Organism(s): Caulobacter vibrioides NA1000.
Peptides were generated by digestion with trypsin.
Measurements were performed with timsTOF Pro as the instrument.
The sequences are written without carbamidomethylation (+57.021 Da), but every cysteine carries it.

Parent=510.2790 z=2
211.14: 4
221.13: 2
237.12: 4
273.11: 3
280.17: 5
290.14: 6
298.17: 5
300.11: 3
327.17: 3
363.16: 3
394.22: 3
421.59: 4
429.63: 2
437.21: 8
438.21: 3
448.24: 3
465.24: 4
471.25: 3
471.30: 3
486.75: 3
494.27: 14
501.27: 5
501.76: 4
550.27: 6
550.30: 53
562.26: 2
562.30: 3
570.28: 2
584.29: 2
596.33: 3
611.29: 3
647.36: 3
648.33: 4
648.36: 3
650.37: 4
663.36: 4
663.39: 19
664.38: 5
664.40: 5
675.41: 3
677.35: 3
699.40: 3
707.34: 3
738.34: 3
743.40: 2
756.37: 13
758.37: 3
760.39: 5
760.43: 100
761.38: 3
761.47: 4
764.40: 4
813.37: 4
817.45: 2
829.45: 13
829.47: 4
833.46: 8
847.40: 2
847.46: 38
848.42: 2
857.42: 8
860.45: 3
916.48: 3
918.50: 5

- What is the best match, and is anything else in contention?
  TASPLLFDR
Estimated confidence: 0.99

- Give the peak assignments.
  211.14 internal-PL | 273.11 y2-17 | 280.17 internal-SPL-18 | 290.14 y2 | 298.17 internal-SPL | 437.21 y3 | 471.30 internal-PLLF | 501.27 precursor-18^2 | 501.76 precursor-17^2 | 550.30 y4 | 663.39 y5 | 743.40 y6-17 | 760.43 y6 | 829.45 y7-18 | 847.46 y7 | 918.50 y8